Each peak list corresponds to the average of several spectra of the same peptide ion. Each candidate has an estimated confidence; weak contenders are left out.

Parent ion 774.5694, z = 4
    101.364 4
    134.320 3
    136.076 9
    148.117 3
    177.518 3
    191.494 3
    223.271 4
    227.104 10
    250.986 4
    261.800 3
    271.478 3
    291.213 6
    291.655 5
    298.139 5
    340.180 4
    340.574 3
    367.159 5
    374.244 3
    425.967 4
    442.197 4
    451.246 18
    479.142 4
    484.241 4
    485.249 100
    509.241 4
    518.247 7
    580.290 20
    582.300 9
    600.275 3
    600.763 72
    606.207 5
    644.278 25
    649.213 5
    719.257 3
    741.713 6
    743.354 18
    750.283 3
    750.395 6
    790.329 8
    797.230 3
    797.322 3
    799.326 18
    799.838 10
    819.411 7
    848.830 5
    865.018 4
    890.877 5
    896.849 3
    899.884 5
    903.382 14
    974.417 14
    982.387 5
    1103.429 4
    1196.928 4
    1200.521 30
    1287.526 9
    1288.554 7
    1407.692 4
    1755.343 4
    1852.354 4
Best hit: [+144.1021]-GGPEPPAS[+79.9663]SEMDDNSLSPEAC[+57.0215]YEC[+57.0215]K[+144.1021]
Certainty: 65%
Runners-up: [+144.1021]-GGPEPPASS[+79.9663]EMDDNSLSPEAC[+57.0215]YEC[+57.0215]K[+144.1021] (30%)
From protein: Fibrillin-1 (Fbn1, Q61554); Organism: Mus musculus
Peak labels, taking the likeliest candidate:
485.249  b(4)+
600.763  y(8)++
1200.521  y(8)+
644.278  y(9)++
580.290  y(3)+
743.354  y(4)+
451.246  y(2)+
974.417  y(6)+
903.382  y(5)+
227.104  int. PE
136.076  imm(Y)
582.300  b(5)+
819.411  b(8)-H3PO4+
291.213  y(1)+
750.395  b(7)+
298.139  int. PEA
750.283  int. PEAC[+57.0215]YE

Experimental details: Source species: Mus musculus. Fragmentation was done with HCD.